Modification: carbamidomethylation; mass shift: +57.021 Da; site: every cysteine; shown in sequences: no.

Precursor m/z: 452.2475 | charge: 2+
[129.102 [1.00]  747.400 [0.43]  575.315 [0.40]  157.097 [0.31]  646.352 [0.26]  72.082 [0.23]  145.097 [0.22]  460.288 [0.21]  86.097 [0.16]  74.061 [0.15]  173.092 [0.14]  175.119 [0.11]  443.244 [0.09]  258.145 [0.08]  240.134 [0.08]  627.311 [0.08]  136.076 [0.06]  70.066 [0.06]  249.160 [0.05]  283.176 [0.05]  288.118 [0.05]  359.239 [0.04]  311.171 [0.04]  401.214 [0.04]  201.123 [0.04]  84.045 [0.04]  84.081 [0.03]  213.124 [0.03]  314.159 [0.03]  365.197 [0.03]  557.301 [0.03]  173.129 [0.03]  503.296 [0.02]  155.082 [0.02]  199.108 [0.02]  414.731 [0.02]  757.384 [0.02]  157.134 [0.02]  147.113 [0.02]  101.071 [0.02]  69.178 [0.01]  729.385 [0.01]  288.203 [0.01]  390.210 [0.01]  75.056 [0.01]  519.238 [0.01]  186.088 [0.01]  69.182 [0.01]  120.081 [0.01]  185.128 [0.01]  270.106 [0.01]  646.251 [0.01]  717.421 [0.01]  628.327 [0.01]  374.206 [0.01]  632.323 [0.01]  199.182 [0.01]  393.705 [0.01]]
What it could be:
* GVTADTALR, 99%
Molecular formula: C37H66N12O14
Calculated monoisotopic mass: 902.4821 Da
Error: -1.9 ppm
Share of listed intensity explained: 85%
Backbone bonds with an ion: 7 of 8
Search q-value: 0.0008
Neutral mass: 902.480 Da
Peak labels: [(72.08, "imm V"), (74.06, "imm T"), (86.10, "imm L/I"), (129.10, "a2"), (145.10, "internal TA-CO"), (155.08, "internal TA-H2O"), (157.10, "b2"), (157.13, "internal AL-CO"), (173.09, "internal TA"), (173.13, "internal VT-CO"), (175.12, "y1"), (185.13, "internal AL"), (201.12, "internal VT"), (240.13, "b3-H2O"), (258.15, "b3"), (270.11, "internal TAD-H2O"), (288.12, "internal TAD"), (288.20, "y2"), (311.17, "b4-H2O"), (359.24, "y3"), (365.20, "y7-H2O²⁺"), (374.21, "y7²⁺"), (414.73, "y8-H2O²⁺"), (443.24, "prec-H2O²⁺"), (460.29, "y4"), (557.30, "y5-H2O"), (575.32, "y5"), (646.35, "y6"), (729.39, "b8"), (747.40, "y7")]

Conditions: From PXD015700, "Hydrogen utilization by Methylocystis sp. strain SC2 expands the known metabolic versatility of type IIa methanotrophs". The sample was taken from Methylocystis hydrogenophila. Protein cleavage by trypsin. Instrument of acquisition: Q Exactive.